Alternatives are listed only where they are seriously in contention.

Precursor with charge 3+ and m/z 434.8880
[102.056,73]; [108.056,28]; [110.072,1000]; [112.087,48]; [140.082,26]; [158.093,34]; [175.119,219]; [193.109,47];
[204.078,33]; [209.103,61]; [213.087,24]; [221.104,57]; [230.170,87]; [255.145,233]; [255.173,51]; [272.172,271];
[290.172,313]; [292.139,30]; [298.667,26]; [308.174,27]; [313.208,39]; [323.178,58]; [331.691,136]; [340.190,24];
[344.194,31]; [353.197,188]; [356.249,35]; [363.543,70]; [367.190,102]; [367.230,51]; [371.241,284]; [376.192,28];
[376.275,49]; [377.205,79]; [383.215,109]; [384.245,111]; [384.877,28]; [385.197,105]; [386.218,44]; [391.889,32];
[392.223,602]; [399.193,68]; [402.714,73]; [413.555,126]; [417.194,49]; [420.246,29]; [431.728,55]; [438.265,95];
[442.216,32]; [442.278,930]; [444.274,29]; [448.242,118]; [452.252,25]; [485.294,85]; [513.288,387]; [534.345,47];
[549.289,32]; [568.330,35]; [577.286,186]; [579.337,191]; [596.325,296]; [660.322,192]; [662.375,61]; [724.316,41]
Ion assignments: 175.119: y1 | 272.172: y2 | 371.241: y3 | 442.278: y4 | 579.337: y5 | 290.172: y5++ | 377.205: b1 | 448.242: b2 | 577.286: b3 | 724.316: b4 | 158.093: y1-NH3 | 255.145: y2-NH3 | 662.375: y6-CH4SO | 384.245: b2-CH4SO | 513.288: b3-CH4SO | 660.322: b4-CH4SO | 420.246: a2 | 549.289: a3 | 413.555: precursor-CH4SO+++ | 209.103: internal HA | 308.174: internal HAV | 102.056: imm. E | 110.072: imm. H | 112.087: imm. R-NH3 | 230.170: intact tag
Best match: [+229.1629]-M[+15.9949]AEM[+15.9949]HAVPR
Reliability: 99%
Mods: a TMT 6/10/11-plex tag on the N-terminus, oxidation on M1 and oxidation on M4 | Molecular formula: C51[13C]4H92N15[15N]O16S2 | Calculated monoisotopic mass: 1301.6423 Da | Bonds covered: 8 of 8 | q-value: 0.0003 | Neutral mass: 1301.642 Da | Residues whose order the peaks leave open: none

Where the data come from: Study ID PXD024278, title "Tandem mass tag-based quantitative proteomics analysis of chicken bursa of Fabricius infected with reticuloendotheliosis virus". Organism(s): Gallus gallus. Bursa ground in liquid nitrogen, TCA/acetone precipitation, SDS lysis, trypsin digestion, TMT labelling and pooling, high-pH reversed-phase fractionation into 6 fractions; nanoLC (EASY-nLC 1000) Q Exactive Plus DDA. The sample: strain: specific-pathogen-free chicken; material: bursa of Fabricius; fraction: 5. Proteolytic enzyme: trypsin. Fragmentation: HCD; instrument: Q Exactive Plus.